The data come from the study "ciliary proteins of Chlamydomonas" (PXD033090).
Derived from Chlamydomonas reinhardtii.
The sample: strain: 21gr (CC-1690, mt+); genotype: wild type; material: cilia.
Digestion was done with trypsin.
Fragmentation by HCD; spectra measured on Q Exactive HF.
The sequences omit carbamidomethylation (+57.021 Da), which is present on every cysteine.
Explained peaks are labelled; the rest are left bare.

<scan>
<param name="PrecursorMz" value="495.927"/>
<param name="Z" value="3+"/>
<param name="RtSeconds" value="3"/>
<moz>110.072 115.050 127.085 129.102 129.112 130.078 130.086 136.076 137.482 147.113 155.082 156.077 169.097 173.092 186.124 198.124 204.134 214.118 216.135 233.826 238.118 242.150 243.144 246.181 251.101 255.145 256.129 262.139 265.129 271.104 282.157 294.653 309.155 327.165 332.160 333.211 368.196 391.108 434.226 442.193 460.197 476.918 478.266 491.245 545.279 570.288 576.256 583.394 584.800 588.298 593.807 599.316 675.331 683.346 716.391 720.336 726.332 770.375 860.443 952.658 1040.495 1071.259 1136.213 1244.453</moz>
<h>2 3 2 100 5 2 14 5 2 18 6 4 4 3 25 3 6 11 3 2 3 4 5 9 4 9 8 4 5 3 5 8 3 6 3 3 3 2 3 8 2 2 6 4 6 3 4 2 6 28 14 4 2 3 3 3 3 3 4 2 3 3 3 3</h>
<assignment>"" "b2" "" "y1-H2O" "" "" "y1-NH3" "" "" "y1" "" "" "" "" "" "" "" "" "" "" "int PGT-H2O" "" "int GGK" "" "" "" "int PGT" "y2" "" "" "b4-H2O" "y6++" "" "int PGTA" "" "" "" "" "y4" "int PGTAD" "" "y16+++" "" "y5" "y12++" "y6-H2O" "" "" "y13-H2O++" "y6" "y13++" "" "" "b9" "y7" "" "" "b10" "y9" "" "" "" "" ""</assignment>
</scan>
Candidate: GGGKPGTAGSKPGTADK
Confidence in the match: 0.99
Other possibilities: none close
Matched intensity: 60%
Backbone bonds with an ion: 12 of 16
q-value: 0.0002
Neutral mass: 1484.759 Da